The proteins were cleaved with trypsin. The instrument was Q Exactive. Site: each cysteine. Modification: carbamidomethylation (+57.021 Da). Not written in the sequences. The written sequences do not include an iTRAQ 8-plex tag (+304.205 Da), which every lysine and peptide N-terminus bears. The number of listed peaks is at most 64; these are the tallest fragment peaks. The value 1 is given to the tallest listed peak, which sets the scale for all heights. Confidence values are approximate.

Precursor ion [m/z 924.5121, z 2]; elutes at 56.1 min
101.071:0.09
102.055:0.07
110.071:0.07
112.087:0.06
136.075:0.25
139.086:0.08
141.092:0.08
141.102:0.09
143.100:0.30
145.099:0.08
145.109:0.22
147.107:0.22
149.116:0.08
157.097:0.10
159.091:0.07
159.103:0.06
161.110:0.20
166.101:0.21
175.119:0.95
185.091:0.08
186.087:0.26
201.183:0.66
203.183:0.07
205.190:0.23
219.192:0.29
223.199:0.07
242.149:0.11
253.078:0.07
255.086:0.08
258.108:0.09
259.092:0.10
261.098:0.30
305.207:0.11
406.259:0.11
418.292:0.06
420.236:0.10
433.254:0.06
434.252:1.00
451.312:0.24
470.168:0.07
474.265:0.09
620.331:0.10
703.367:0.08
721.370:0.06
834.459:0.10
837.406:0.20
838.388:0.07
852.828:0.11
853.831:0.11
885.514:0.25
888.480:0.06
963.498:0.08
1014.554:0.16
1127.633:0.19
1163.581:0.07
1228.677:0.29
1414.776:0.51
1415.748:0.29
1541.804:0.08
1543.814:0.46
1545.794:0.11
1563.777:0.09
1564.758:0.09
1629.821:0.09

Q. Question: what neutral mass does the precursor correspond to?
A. Evaluating 2 × (m/z − 1.00728) gives 1847.010 Da.

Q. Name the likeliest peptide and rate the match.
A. {"EWTLEAGALVLADR": "99%"}

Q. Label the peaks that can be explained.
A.
ion	m/z
y1	175.119
y4	474.265
y9	885.514
y10	1014.554
y11	1127.633
y12	1228.677
y13	1414.776
b1	434.252
b2	620.331
b3	721.370
b4	834.459
b5	963.498
b3-H2O	703.367
a1	406.259
int. GAL	242.149
int. EAG	258.108
imm E	102.055
imm R-NH3	112.087
imm W	159.091

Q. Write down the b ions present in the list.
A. b1, b2, b3, b4 and b5.

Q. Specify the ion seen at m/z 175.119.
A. At m/z 175.119: y1, corresponding to the last residue (R), charge 1+.